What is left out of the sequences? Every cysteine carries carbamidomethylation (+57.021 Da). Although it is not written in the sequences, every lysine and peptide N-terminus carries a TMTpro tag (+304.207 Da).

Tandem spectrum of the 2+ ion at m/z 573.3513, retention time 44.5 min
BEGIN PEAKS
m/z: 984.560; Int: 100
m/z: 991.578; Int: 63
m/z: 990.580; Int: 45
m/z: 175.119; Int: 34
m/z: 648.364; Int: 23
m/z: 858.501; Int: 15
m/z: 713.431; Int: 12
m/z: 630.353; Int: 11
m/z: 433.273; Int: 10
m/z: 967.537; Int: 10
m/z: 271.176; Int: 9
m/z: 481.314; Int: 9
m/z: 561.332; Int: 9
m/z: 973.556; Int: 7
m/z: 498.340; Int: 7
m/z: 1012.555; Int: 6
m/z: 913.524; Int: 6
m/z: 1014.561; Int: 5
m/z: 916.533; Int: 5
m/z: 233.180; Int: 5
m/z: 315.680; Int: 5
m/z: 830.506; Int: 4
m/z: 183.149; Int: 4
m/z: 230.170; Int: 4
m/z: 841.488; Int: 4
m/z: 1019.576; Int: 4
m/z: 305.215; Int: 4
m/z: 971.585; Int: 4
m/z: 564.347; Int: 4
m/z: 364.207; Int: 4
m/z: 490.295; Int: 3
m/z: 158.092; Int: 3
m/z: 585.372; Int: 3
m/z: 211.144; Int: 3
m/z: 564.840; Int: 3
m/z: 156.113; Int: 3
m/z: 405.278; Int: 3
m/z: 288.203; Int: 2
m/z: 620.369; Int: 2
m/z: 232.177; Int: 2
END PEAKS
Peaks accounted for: 175.119: y1 +R, 288.203: y2 +L, 498.340: y4 +PI, 585.372: y5 +S, 713.431: y7 +GA, 433.273: b1 +Q, 490.295: b2 +G, 561.332: b3 +A, 648.364: b4 +S, 858.501: b6 +PI, 971.585: b7 +L, 158.092: y1-NH3, 271.176: y2-NH3, 481.314: y4-NH3, 630.353: b4-H2O, 405.278: a1, 620.369: a4, 830.506: a6, 564.347: p-H2O++, 564.840: p-NH3++, 305.215: intact tag
Peptide candidates:
#1 QGASPILR | 0.99
PTMs: only the fixed ones | Elemental formula: C44[13C]7H89N13[15N]2O14 | Share of listed intensity explained: 38% | Source protein: Calcium-activated chloride channel regulator 1 (Clca1, Q9D7Z6) | Protein positions: 617-624 | Organism: Mus musculus | Stretches of unproven order: P5-I6

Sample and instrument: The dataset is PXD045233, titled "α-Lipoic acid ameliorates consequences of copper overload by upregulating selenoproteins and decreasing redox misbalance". Sample: Mus musculus. The sample: strain: 3T3-L1; material: preadipocytes; method: TMTpro labelling, no fractionation. Protein digestion was performed with trypsin. Fragmentation | HCD.